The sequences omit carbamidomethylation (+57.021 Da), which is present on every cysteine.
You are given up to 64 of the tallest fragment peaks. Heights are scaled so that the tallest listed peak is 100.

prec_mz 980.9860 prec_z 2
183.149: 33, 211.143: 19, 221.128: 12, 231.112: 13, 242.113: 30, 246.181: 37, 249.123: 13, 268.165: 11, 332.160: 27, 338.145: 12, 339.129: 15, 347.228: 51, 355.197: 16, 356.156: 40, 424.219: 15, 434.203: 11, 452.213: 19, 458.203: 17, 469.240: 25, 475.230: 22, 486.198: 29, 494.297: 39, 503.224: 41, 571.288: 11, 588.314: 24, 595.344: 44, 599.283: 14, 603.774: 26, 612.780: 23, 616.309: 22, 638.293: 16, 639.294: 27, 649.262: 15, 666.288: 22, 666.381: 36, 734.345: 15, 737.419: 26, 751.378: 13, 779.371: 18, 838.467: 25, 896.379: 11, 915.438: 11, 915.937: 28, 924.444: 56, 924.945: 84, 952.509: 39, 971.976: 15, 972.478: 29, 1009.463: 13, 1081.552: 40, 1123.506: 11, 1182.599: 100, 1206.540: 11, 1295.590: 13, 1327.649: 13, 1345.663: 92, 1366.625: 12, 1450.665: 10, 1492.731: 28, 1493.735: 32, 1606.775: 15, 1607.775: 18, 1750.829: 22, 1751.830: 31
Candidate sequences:
- LPGSNFYTENTAATFTVK | 0.99
PTMs: none | Elemental formula: C89H133N21O29 | Monoisotopic mass: 1959.9578 Da | Precursor error: -0.2 ppm | Backbone bonds with an ion: 16 of 17 | Taxon: Chaetomium thermophilum | Order taken from the database: V17-K18
Identified fragments: [(183.149, "a2"), (211.143, "b2"), (221.128, "int(TF-CO)"), (231.112, "int(TF-H2O)"), (242.113, "int(PGS)"), (246.181, "y2"), (249.123, "int(TF)"), (268.165, "b3"), (347.228, "y3"), (355.197, "b4"), (356.156, "int(PGSN)"), (452.213, "b5-NH3"), (469.240, "b5"), (494.297, "y4"), (503.224, "int(PGSNF)"), (588.314, "a6"), (595.344, "y5"), (599.283, "b6-NH3"), (616.309, "b6"), (666.288, "int(PGSNFY)"), (666.381, "y6"), (737.419, "y7"), (751.378, "a7"), (779.371, "b7"), (838.467, "y8"), (915.438, "y17-H2O(2+)"), (915.937, "y17-NH3(2+)"), (924.444, "y17(2+)"), (924.945, "y17(2+)+i"), (952.509, "y9"), (971.976, "prec-H2O(2+)"), (972.478, "prec-NH3(2+)"), (1009.463, "b9"), (1081.552, "y10"), (1123.506, "b10"), (1182.599, "y11"), (1206.540, "b11-H2O"), (1295.590, "b12"), (1327.649, "y12-H2O"), (1345.663, "y12"), (1366.625, "b13"), (1492.731, "y13"), (1493.735, "y13+i"), (1606.775, "y14"), (1607.775, "y14+i"), (1750.829, "y16"), (1751.830, "y16+i")]

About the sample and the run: Sample origin: Thermochaetoides thermophila. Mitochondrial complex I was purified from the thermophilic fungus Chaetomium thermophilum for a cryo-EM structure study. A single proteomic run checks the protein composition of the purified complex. The sample: material: purified mitochondrial complex I. Peptides were generated by digestion with trypsin. Recorded with HCD fragmentation (instrument: Orbitrap Fusion Lumos).